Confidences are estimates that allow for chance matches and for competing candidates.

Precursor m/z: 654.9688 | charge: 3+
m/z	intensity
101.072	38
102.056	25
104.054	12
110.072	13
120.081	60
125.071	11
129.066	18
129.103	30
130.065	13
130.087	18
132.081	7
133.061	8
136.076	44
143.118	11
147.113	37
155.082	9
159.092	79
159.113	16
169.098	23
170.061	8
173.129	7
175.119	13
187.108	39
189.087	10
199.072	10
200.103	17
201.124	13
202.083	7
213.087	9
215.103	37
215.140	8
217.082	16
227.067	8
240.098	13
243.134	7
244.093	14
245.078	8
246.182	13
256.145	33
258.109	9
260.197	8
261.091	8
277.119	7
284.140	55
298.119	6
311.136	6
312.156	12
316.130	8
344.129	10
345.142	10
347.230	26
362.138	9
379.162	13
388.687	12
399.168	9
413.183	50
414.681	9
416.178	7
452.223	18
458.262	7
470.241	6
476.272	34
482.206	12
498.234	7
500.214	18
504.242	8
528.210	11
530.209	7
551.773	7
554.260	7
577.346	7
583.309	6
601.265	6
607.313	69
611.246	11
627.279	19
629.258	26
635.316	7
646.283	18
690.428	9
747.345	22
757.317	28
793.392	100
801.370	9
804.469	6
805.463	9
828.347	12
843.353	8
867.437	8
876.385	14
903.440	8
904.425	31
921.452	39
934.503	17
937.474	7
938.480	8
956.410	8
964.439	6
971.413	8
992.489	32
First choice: VDPWESEQAQWMETVK (confidence 99%)
Monoisotopic mass: 1961.8829 Da
From protein: Nicotinamide/nicotinic acid mononucleotide adenylyltransferase 3 (NMNAT3, Q96T66)
Residues: 80-95
Protein's organism: Homo sapiens
Explained peaks: 101.072 Imm-Q, 102.056 Imm-E, 104.054 Imm-M, 129.103 y1-H2O, 130.087 y1-NH3, 147.113 y1, 159.092 Imm-W, 187.108 a2, 215.103 b2, 246.182 y2, 312.156 b3, 344.129 MET-H2O internal, 345.142 SEQ internal, 347.230 y3, 362.138 MET internal, 388.687 y6-NH3++, 399.168 DPW internal, 413.183 PWE internal, 416.178 SEQA internal, 452.223 y7-H2O++, 458.262 y4-H2O, 470.241 a4, 476.272 y4, 498.234 b4, 500.214 PWES internal, 528.210 DPWE internal, 551.773 y9-H2O++, 607.313 y5, 627.279 b5, 629.258 PWESE internal, 757.317 PWESEQ internal, 793.392 y6, 843.353 b7, 903.440 y7-H2O, 904.425 y7-NH3, 921.452 y7, 971.413 b8, 992.489 y8

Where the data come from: Species: Homo sapiens. The proteins had been digested by trypsin. Fragmentation | HCD.